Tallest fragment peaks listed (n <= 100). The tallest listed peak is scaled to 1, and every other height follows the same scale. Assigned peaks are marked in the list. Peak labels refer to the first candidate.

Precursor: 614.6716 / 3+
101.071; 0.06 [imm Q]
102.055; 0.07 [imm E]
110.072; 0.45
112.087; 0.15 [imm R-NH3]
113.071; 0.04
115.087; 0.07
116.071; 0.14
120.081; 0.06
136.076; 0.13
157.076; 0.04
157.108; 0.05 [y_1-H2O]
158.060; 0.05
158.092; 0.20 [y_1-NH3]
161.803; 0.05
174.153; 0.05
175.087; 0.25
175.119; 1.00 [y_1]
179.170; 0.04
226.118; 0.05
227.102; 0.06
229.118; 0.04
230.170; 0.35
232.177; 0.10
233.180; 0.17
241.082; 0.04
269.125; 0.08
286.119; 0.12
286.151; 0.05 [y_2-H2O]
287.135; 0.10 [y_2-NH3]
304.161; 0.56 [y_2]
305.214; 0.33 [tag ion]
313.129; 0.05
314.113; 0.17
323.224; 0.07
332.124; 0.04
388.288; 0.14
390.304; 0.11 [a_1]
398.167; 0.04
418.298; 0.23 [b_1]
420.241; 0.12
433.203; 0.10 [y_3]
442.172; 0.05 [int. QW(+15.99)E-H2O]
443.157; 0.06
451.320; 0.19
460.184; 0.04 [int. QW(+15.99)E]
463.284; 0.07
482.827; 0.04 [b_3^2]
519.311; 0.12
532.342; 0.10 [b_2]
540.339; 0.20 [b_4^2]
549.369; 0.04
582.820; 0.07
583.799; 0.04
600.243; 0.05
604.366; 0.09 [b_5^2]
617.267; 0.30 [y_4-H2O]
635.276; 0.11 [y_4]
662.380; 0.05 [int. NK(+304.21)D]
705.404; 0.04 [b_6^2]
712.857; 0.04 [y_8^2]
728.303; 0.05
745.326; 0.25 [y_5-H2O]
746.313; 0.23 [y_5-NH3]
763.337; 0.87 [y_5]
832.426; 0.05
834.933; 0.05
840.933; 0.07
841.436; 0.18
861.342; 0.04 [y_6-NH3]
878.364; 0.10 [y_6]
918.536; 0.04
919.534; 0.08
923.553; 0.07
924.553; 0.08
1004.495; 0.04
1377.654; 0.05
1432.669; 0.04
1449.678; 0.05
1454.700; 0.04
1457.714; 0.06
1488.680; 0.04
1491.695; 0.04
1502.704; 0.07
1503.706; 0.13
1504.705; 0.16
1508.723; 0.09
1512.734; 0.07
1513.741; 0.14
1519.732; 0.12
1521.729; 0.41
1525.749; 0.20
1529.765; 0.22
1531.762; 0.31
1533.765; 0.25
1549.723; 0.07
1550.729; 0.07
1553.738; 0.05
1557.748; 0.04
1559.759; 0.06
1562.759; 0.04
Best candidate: (+304.21)-LNK(+304.21)DQW(+15.99)EER - fairly high
PTMs: a TMTpro tag on the N-terminus, a TMTpro tag on K3 and oxidation on W6 | Mass error: +0.1 ppm | Cleavages seen: 8 of 8 | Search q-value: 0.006 | Taxon: Homo sapiens | Precursor neutral mass: 1840.993 Da

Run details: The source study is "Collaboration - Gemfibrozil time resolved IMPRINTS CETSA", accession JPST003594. Derived from Homo sapiens. Experimental condition: strain: PC3; fraction: 12. The peptides result from digestion with trypsin. Acquisition: HCD on Q Exactive.